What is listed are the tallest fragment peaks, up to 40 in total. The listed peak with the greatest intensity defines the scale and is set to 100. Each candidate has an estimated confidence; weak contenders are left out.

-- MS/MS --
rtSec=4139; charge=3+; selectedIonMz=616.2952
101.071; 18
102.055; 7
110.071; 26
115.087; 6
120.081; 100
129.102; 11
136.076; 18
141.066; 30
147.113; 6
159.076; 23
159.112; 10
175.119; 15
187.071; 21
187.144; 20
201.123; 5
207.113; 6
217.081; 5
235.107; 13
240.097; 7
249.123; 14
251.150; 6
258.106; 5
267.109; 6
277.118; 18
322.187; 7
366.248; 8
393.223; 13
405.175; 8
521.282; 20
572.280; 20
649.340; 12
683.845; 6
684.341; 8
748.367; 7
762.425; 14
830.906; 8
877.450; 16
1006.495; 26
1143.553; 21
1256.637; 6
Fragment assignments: y1 +R at 175.119, y2 +F at 322.187, y3 +A at 393.223, y4 +Q at 521.282, y5 +Q at 649.340, y6 +L at 762.425, y7 +D at 877.450, y8 +E at 1006.495, y9 +H at 1143.553, y9++ at 572.280, y10 +L at 1256.637, y13++ +FEQ at 830.906, b2 +AD at 187.071, y11-H2O++ at 683.845, y11-NH3++ at 684.341, y12-H2O++ at 748.367, a2 at 159.076, internal FE-CO at 249.123, internal LH at 251.150, internal HE at 267.109, internal FE at 277.118, internal FEQ at 405.175, imm Q at 101.071, imm E at 102.055, imm H at 110.071, imm F at 120.081
Proposed peptide: ADFEQLHEDLQQAFR 99%
Source protein: V-type proton ATPase catalytic subunit A isoform 2 (Vha68-2, Q27331) | Species: Drosophila melanogaster | Observed mass: 1845.864 Da | Order not fixed by the main ion series: A1-D2, F3-Q5

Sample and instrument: Sample organism: Drosophila melanogaster. Proteins were proteolysed with trypsin. The spectra come from Q Exactive, and fragmentation was by HCD.